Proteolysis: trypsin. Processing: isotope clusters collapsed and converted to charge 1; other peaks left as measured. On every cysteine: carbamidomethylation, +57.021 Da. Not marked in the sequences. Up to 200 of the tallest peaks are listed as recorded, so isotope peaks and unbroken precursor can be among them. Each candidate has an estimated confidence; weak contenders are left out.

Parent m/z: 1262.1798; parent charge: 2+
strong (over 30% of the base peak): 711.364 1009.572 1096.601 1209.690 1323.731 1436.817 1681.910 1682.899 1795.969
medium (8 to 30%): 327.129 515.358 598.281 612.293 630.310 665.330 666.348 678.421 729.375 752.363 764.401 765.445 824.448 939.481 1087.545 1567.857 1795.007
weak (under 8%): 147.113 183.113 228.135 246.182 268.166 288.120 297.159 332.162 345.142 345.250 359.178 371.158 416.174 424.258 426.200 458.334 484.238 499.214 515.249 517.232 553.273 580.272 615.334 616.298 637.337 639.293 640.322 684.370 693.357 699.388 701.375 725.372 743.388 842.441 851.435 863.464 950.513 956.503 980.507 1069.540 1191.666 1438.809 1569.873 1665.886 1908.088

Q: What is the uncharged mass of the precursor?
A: A neutral mass of 2522.345 Da follows from (m/z − 1.00728) × 2.

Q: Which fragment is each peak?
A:
147.113 y1 +K
246.182 y2 +V
345.250 y3 +V
458.334 y4 +L
515.358 y5 +G
678.421 y6 +Y
765.445 y7 +S
1009.572 y9 +PF
1096.601 y10 +S
1209.690 y11 +I
1323.731 y12 +N
1436.817 y13 +L
1567.857 y14 +M
1681.910 y15 +N
1795.007 y16 +L
1908.088 y17 +L
228.135 b3 +VGA
515.249 b6 +SEA
616.298 b7 +T
729.375 b8 +L
956.503 b10 +LN
1087.545 b11 +M
1191.666 y11-H2O
297.159 b4-H2O
426.200 b5-H2O
598.281 b7-H2O
711.364 b8-H2O
824.448 b9-H2O
939.481 b10-NH3
1069.540 b11-H2O
288.120 internal ASE
332.162 internal SPF
345.142 internal GASE
359.178 internal LNM
665.330 internal PFSYGL

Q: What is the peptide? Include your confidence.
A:
1) VGASEATLLNMLNISPFSYGLVVK [confident]

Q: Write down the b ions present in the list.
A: b3, b6, b7, b8, b10 and b11.